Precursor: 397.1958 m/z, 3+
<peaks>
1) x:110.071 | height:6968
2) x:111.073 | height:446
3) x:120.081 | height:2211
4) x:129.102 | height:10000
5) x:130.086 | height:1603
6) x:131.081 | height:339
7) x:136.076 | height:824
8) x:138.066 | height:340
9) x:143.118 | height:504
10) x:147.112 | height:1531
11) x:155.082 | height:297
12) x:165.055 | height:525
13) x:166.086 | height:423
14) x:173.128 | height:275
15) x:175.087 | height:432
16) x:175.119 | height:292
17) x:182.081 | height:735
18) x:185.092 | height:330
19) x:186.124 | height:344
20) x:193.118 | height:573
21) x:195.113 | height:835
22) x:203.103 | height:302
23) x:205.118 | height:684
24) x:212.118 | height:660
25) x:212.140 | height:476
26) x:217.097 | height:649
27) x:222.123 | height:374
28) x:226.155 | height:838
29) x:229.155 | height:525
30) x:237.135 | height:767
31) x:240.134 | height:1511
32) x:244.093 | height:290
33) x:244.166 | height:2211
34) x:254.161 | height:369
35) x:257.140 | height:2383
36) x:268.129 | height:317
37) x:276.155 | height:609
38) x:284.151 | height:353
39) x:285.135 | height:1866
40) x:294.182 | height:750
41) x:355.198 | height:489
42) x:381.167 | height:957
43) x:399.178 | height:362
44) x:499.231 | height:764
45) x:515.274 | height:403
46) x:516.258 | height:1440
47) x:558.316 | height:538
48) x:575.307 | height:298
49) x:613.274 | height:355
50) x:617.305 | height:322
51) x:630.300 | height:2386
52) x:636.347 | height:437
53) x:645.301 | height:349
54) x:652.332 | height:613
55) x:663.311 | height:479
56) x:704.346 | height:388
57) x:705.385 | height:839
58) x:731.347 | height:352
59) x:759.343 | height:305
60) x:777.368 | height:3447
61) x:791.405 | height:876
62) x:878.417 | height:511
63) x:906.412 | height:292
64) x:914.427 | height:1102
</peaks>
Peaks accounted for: 110.071: imm. H | 111.073: imm. H M+1 | 120.081: imm. F | 129.102: y1-H2O | 130.086: y1-NH3 | 147.112: y1 | 257.140: a2 | 276.155: y2 | 285.135: b2 | 381.167: b3-H2O | 399.178: b3 | 515.274: int FNPR | 516.258: int PRFD | 645.301: int PRFDE | 652.332: b5 | 791.405: y6 | 914.427: b7
First choice: HFNPRFDEK (prob. 99%)
Mods: none | Formula: C54H76N16O15 | Precursor error: -1.7 ppm | Intensity explained: 53% | Bonds covered: 5 of 8 | Precursor neutral mass: 1188.566 Da | Order taken from the database: H1-F2, P4-R5, F6-D7

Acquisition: Organism of origin: Caenorhabditis elegans. Meiotic nuclei isolated from young adults; anti-HA immunoprecipitation of SYP-4::HA, SDS-PAGE, in-gel trypsin or chymotrypsin digestion; nanoLC C18 (HSS T3) coupled to Orbitrap Fusion Lumos, positive mode, data-dependent MS/MS; Mascot search with phospho (STY). Experimental condition: strain: syp-4::ha(ie29); gfp::cosa-1(meIs8); genotype: HA-tagged SYP-4, GFP-tagged COSA-1; material: meiotic nuclei from germline; time: young adult (48 hours after L1); medium: peptone-enriched nematode growth medium with E. coli OP50; treatment: bait: anti-HA antibody (SYP-4::HA); extract: anti-HA immunoprecipitation, in-gel digestion. The proteins had been digested by chymotrypsin.